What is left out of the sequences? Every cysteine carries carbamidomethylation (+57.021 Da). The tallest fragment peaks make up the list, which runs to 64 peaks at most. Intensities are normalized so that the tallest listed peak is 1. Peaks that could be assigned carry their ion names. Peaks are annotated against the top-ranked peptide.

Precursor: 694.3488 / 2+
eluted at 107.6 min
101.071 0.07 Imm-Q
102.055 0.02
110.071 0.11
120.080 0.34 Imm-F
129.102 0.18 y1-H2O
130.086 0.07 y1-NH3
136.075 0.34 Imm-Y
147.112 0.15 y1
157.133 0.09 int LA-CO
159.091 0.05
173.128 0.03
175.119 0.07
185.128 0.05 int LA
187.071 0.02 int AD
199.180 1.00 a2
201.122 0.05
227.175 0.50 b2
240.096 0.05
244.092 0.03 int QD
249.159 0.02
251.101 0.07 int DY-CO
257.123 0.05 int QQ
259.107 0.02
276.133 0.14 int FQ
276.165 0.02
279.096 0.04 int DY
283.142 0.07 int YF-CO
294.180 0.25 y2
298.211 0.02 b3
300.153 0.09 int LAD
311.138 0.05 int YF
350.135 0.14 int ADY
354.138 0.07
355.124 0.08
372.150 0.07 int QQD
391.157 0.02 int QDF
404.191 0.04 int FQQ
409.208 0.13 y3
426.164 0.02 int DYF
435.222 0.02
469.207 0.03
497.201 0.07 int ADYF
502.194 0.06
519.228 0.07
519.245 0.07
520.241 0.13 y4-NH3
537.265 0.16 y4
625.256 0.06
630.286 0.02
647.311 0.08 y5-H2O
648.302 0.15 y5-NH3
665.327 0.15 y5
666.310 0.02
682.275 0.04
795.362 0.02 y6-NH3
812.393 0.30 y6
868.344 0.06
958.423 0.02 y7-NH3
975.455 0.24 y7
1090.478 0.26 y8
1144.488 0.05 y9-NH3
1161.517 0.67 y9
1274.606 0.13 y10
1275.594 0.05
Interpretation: ILADYFQQDFK
Confidence: 99%
Mods: none | Monoisotopic mass: 1386.6820 Da | Error: +0.8 ppm | Matched intensity: 86% | Bond coverage: 10 of 10 | Stretches of unproven order: none

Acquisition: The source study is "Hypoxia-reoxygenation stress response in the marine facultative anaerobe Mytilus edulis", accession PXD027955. Sample origin: Mytilus edulis. The study tests how isolated mitochondria of the blue mussel respond to acute hypoxia-reoxygenation stress (10 min anoxia then 15 min reoxygenation) compared with normoxic controls. Enriched mitochondrial phosphoproteins were analysed by label-free LC-MS/MS in five biological replicates per condition. Sample details: material: digestive gland mitochondria; extract: phosphoprotein enrichment; treatment: normoxic control. Protein digestion was performed with trypsin. Tandem mass spectra were obtained on Q Exactive.